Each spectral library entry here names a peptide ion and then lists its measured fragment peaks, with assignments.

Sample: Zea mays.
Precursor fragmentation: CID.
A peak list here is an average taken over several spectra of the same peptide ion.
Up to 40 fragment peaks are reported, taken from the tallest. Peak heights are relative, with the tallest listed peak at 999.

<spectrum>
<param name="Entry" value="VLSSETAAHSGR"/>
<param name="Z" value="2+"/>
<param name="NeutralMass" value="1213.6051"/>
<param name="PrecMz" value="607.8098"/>
<masses>213.155 282.177 286.096 300.185 319.167 369.206 387.143 405.155 414.695 449.204 456.224 458.178 458.208 488.262 492.718 498.246 501.725 511.233 516.256 527.259 547.227 549.260 558.266 581.278 589.787 598.295 670.327 681.333 682.317 699.343 810.376 811.369 828.383 897.411 898.395 915.414 966.425 984.435 1002.445 1115.530</masses>
<heights>58 28 34 42 62 22 29 39 21 44 167 29 82 32 80 35 293 25 26 216 20 75 236 37 29 303 24 29 23 439 35 40 210 41 39 355 33 108 999 87</heights>
<ion>"b2" "b3-18" "" "b3" "y3" "b4-18" "" "int. SSET" "y8^2" "y9-18^2" "y4" "" "y9^2" "a5" "y10-18^2" "b5-18" "y10^2" "" "b5" "y5" "" "y11-18^2" "y11^2" "" "" "y6" "b7-18" "y7-18" "y7-17" "y7" "y8-18" "" "y8" "y9-18" "y9-17" "y9" "" "y10-18" "y10" "y11"</ion>
</spectrum>
Certainty: very strong

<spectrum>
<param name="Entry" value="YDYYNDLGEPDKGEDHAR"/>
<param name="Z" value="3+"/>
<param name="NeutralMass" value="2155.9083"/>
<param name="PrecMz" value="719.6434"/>
<masses>251.098 279.092 383.210 442.154 512.733 560.216 577.218 605.208 605.767 626.936 662.311 684.297 702.231 713.630 713.961 768.332 776.841 812.376 817.260 834.281 849.862 850.360 858.372 939.903 988.910 997.417 997.916 1024.470 1170.483</masses>
<heights>219 237 97 339 164 60 115 121 396 236 196 117 59 104 341 142 850 74 25 109 93 106 665 999 149 413 672 76 48</heights>
<ion>"a2" "b2" "y3" "b3" "y9^2" "" "a4" "b4" "y11^2" "y16^3" "y12^2" "y6" "b5-17" "precursor-18^3" "precursor-17^3" "y14-17^2" "y14^2" "" "b6-17" "b6" "y15-17^2" "y15-17^2 iso1" "y15^2" "y16^2" "y17-17^2" "y17^2" "y17^2 iso1" "y9" ""</ion>
</spectrum>
Certainty: very strong